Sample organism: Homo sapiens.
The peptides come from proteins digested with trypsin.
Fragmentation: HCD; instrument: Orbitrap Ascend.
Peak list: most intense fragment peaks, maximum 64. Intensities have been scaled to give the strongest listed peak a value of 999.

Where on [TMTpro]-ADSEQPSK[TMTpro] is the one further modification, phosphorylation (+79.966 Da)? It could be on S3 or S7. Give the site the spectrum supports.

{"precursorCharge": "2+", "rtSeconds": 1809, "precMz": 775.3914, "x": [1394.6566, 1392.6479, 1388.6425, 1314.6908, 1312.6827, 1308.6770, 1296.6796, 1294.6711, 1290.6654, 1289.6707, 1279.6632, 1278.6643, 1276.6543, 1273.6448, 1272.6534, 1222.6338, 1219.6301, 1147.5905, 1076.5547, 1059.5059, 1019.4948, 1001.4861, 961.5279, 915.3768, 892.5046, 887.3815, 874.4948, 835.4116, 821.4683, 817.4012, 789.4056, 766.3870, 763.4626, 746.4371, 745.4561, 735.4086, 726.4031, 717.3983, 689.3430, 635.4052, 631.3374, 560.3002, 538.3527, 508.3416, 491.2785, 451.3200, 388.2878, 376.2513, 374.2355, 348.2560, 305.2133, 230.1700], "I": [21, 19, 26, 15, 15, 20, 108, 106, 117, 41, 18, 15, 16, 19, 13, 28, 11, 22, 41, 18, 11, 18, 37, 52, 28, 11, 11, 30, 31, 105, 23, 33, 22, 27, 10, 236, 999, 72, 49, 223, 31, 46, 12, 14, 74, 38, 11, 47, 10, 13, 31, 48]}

The ion evidence from y3 at 635.4052, y5 at 892.5046 and b5 at 915.3768 matches a modified S3 and not a modification on S7. Position of the modification: S3. Written out: [TMTpro]-ADS[Phospho]EQPSK[TMTpro].

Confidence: confident, 99%
Assigned peaks:
451.32,y1
538.35,y2
635.41,y3
763.46,y4
892.50,y5
1059.51,y6
376.25,b1
491.28,b2
915.38,b5
745.46,y4-H2O
746.44,y4-NH3
874.49,y5-H2O
961.53,y6-H3PO4
1076.55,y7-H3PO4
560.30,b3-H3PO4
689.34,b4-H3PO4
817.40,b5-H3PO4
1001.49,b7-H3PO4
348.26,a1
887.38,a5
726.40,precursor-H3PO4 2+
766.39,precursor-H2O 2+
305.21,tag ion